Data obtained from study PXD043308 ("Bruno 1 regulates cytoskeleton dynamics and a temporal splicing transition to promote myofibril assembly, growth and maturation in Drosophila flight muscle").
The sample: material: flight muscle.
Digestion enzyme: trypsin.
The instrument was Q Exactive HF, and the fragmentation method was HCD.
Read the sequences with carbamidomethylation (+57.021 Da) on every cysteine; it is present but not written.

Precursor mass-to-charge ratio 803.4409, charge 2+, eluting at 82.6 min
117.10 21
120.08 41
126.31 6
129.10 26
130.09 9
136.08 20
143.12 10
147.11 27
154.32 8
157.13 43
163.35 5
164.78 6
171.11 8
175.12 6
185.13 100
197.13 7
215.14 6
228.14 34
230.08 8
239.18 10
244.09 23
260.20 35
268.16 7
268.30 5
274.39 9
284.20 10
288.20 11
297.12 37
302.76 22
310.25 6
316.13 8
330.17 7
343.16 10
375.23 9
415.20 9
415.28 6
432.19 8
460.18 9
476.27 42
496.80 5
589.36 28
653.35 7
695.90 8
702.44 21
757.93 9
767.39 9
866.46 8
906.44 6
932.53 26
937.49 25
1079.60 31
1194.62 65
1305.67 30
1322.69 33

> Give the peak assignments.
- 147.11: y(1) +K
- 260.20: y(2) +L
- 375.23: y(3) +D
- 476.27: y(4) +T
- 589.36: y(5) +L
- 702.44: y(6) +L
- 932.53: y(8) +ET
- 1079.60: y(9) +F
- 1194.62: y(10) +D
- 1322.69: y(11) +Q
- 185.13: b(2) +LA
- 284.20: b(3) +V
- 129.10: y(1)-H2O
- 130.09: y(1)-NH3
- 1305.67: y(11)-NH3
- 157.13: a(2)
- 143.12: int(AV-CO)
- 171.11: int(AV)
- 197.13: int(TL-H2O)
- 215.14: int(TL)
- 228.14: int(VQ)
- 244.09: int(QD)
- 330.17: int(LTD)
- 343.16: int(VQD)
- 120.08: F immonium

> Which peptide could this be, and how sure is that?
LAVQDFETLLTDLK
Confidence: 99%